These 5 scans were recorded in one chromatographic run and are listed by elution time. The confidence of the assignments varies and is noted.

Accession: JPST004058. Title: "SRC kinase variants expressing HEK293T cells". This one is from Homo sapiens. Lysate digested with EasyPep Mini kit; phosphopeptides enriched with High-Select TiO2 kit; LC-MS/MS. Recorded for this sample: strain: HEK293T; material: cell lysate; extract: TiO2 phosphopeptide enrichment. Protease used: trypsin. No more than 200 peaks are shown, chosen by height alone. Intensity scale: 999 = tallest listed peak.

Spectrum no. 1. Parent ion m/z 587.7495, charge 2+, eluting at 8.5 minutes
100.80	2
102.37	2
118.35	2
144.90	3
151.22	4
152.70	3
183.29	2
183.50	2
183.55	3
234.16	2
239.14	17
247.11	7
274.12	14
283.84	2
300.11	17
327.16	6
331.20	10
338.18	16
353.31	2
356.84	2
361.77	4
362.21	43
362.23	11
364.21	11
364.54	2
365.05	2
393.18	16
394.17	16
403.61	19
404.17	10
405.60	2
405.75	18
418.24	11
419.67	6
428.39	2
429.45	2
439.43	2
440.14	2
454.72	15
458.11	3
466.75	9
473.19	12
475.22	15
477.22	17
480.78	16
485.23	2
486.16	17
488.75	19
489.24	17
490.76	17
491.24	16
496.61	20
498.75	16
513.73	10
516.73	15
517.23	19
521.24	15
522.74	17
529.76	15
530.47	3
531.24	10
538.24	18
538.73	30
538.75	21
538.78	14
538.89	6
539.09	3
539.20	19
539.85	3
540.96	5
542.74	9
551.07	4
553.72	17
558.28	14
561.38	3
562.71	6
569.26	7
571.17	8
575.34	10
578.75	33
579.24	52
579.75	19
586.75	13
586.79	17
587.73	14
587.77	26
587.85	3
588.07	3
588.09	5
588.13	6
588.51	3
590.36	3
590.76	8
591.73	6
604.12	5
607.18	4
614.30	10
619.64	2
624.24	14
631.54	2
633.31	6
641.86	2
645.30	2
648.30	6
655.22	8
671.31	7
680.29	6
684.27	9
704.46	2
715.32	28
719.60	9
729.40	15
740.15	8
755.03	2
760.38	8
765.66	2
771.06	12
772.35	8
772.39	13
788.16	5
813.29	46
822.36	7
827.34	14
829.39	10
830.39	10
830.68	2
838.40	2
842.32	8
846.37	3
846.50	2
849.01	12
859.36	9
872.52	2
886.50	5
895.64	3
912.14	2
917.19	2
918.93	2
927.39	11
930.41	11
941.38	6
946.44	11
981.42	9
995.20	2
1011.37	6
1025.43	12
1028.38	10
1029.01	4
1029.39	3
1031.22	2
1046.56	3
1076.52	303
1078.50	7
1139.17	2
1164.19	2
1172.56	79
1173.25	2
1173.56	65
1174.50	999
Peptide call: C(+57.02)RSS(+79.97)LESQK
Certainty: about even, 55%
Also possible: C(+57.02)RS(+79.97)SLESQK [less likely, 35%]
Protein: Isoform 3 of Ligand-dependent corepressor (LCOR, Q96JN0-3)
Ion assignments (top candidate): 300.11: b2-NH3, 362.21: y3, 404.17: b3, 473.19: b4-H3PO4, 491.24: y4, 571.17: b4, 578.75: precursor-H2O++, 579.24: precursor-NH3++, 579.75: precursor-NH3++ iso1, 684.27: b5, 715.32: b6-H3PO4, 760.38: y7-H3PO4, 813.29: b6, 930.41: b8-H3PO4, 1011.37: b8-NH3, 1028.38: b8, 1029.39: b8 iso1, 1174.50: precursor

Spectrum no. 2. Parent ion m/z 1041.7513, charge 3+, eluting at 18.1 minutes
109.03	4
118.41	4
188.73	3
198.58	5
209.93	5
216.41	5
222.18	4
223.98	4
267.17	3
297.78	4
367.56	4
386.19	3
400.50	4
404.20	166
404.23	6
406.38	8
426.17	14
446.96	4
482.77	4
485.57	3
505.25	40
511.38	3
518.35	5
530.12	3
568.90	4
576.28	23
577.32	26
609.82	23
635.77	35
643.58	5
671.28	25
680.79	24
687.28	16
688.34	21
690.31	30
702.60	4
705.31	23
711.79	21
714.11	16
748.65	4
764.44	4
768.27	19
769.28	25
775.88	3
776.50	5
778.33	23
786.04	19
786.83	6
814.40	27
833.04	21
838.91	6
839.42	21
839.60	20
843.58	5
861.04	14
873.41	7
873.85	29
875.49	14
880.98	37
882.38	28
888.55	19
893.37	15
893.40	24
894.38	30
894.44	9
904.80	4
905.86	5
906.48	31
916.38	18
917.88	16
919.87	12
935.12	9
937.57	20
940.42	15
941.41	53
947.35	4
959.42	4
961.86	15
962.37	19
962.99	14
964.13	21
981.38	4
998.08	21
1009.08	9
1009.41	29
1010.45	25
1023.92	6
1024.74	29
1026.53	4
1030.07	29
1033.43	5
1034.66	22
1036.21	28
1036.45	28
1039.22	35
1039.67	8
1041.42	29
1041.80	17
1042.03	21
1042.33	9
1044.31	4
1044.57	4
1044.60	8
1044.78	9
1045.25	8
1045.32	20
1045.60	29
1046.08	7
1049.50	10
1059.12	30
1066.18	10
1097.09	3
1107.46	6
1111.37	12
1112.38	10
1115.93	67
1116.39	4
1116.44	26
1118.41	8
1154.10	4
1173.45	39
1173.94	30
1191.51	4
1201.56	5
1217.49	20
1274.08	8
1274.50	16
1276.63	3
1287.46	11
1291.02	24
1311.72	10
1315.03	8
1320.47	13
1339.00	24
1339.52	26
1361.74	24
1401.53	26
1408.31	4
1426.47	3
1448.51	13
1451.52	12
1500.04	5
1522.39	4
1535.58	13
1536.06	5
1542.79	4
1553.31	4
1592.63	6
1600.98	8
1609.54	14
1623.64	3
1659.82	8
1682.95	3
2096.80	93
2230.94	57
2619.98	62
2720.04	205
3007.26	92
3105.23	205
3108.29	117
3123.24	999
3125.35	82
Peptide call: HSSNSSSGPVSSSSATQSS(+79.97)SSDVDSDATPC(+57.02)K
Certainty: less likely, 30%
Also possible: HSSNSSSGPVSSSSATQSSS(+79.97)SDVDSDATPC(+57.02)K [less likely, 25%]; HSSNSSSGPVSSSSATQSSSS(+79.97)DVDSDATPC(+57.02)K [less likely, 15%]; HSSNSSSGPVSSSSATQS(+79.97)SSSDVDSDATPC(+57.02)K [less likely, 5%]; anything else [less likely, 25%]
Ion assignments (top candidate): 404.20: y3, 426.17: b4, 505.25: y4, 576.28: y5, 635.77: b14-H2O++, 671.28: b15-H2O++, 687.28: b7, 768.27: y14++, 778.33: y7, 893.37: y8, 916.38: b20-H3PO4++, 940.42: b10, 961.86: y18++, 1009.08: precursor-H3PO4+++, 1107.46: y10, 1115.93: b23++, 1116.44: b23++ iso1, 1173.45: b24++, 1274.50: b26++, 1448.51: y13, 1535.58: y14, 2096.80: y20, 2720.04: b28, 3123.24: precursor

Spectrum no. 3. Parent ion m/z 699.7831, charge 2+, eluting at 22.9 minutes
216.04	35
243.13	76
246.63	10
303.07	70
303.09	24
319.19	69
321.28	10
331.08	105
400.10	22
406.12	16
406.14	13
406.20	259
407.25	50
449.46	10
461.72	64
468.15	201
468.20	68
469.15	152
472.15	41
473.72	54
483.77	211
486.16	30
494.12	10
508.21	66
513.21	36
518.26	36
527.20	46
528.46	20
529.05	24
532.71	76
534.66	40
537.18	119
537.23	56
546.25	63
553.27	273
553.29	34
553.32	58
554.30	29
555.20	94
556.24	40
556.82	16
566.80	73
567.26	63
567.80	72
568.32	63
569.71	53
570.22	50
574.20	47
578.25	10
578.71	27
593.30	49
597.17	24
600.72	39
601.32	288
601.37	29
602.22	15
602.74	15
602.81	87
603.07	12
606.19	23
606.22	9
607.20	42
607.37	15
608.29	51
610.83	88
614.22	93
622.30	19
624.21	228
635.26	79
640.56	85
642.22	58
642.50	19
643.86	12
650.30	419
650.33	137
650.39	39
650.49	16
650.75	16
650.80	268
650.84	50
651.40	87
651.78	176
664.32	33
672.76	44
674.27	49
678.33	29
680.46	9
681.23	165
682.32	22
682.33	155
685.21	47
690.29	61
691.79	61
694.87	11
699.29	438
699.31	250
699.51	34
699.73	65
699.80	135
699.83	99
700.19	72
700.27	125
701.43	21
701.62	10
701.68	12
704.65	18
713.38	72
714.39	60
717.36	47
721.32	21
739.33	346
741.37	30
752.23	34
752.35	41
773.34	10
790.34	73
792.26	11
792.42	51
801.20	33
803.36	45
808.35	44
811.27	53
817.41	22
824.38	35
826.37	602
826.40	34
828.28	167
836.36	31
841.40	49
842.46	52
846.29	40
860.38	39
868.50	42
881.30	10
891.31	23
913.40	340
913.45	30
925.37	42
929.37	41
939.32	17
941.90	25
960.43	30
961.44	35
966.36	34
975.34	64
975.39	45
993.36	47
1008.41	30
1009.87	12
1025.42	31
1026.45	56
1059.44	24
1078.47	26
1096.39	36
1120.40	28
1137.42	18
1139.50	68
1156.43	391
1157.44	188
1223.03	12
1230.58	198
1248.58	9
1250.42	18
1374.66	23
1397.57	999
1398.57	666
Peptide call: ELY(+79.97)SSGEFSSGR
Certainty: almost certain, 99%
Explained intensity: 25% | Protein: Integrator complex subunit 4 (INTS4, Q96HW7)
Ion assignments: 216.04: immonium Y(ph), 243.13: b2, 406.20: y4, 468.15: b3-H2O, 486.16: b3, 553.27: y5, 569.71: y10-H2O++, 570.22: y10-H2O++ iso1, 578.71: y10++, 635.26: y11++, 642.22: b5-H2O, 682.32: y6, 721.32: y7-H2O, 739.33: y7, 808.35: y8-H2O, 826.37: y8, 828.28: b7-H2O, 846.29: b7, 913.40: y9, 975.34: b8-H2O, 993.36: b8, 1156.43: y10, 1157.44: y10 iso1

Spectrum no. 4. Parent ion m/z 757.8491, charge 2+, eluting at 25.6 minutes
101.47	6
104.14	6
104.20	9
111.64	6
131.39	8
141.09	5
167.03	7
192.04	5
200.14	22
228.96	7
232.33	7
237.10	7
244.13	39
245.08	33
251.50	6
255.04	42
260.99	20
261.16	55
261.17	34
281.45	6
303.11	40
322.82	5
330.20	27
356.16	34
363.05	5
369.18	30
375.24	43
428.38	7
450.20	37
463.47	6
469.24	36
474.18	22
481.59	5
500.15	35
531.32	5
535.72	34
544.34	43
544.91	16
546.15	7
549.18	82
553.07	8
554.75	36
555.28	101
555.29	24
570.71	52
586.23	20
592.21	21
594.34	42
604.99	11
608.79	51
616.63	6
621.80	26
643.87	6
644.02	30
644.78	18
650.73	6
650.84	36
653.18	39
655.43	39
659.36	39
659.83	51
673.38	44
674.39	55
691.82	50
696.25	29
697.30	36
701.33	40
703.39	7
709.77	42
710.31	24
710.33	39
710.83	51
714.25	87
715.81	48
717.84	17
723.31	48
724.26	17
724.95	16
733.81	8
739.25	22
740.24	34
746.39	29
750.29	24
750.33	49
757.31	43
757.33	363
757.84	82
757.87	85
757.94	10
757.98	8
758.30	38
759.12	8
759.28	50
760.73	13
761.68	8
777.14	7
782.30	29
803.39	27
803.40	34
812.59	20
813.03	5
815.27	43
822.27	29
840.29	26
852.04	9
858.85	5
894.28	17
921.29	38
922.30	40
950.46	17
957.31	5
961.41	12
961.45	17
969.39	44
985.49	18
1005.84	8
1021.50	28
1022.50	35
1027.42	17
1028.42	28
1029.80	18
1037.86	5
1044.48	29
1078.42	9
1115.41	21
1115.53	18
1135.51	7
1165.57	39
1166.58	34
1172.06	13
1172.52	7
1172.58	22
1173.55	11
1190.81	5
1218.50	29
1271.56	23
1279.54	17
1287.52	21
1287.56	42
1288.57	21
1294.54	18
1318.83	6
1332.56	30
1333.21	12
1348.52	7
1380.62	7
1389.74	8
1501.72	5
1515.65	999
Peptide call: NLDGAY(+79.97)QEAVINK
Certainty: highly likely, 90%
Explained intensity: 9% | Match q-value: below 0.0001 | Protein: AT-rich interactive domain-containing protein 4B (ARID4B, Q4LE39)
Ion assignments: 244.13: y2-NH3, 544.34: y5, 673.38: y6, 691.82: y12-H2O++, 696.25: b6-H2O, 714.25: b6, 757.84: precursor++, 1044.48: y8, 1115.53: y9, 1172.52: y10, 1287.56: y11

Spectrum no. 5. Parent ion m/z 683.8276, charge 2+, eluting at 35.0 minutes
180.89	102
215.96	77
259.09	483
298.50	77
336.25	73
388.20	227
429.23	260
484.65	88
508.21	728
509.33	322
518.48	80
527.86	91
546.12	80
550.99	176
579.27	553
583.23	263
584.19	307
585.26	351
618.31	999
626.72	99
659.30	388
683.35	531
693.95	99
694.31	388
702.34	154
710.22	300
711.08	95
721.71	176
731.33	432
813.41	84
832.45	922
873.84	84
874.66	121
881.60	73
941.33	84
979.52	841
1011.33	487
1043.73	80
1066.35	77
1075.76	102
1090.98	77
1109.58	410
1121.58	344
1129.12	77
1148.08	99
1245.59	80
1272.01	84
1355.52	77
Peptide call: EEEFLTNELSR
Certainty: highly likely, 90%
Explained intensity: 23% | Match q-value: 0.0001 | Protein: Coiled-coil domain-containing protein 6 (CCDC6, Q16204)
Ion assignments: 259.09: b2, 702.34: y6-NH3, 731.33: b6-H2O, 832.45: y7, 979.52: y8